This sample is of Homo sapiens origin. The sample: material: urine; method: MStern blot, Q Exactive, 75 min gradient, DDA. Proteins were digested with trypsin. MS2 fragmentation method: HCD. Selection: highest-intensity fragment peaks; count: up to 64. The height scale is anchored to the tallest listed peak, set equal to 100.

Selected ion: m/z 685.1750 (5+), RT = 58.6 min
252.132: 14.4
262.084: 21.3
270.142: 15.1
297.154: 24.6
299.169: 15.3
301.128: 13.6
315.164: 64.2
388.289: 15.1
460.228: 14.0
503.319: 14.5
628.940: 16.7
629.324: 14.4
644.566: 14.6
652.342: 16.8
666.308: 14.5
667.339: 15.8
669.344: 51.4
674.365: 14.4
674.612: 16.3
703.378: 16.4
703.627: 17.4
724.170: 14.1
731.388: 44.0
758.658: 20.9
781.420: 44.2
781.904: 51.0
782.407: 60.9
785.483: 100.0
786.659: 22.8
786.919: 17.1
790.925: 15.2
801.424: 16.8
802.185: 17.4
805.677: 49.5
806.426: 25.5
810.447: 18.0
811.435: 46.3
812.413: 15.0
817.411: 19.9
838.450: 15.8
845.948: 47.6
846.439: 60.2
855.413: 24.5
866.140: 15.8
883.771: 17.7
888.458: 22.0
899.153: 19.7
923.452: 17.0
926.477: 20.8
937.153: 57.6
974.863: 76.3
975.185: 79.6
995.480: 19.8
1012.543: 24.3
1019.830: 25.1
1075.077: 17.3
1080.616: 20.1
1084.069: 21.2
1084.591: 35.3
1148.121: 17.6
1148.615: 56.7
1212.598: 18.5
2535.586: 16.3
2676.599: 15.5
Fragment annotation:
297.15 → int. LNS-18
299.17 → b3
315.16 → int. LNS
388.29 → y3
503.32 → y4
781.90 → y13(2+)
782.41 → y13(2+)+i
811.44 → y20(3+)
845.95 → y14(2+)
937.15 → y23(3+)
974.86 → y24(3+)
1012.54 → y25(3+)
1075.08 → y18-18(2+)
1084.07 → y18(2+)
1148.12 → y19(2+)
1148.62 → b20-18(2+)
Best candidate: ALNSIIDVYHKYSLIKGNFHAVYRDDLKK as its M+1 isotope
Conf.: 0.90
Chemical formula: C158H246N42O43 | Calculated monoisotopic mass: 3419.8354 Da | Cleavages seen: 11 of 28 | Species: Homo sapiens | Neutral mass: 3420.839 Da (M+1 peak) | Order taken from the database: A1-N3, D7-Y9, Y12-I15, G17-D25, L27-K29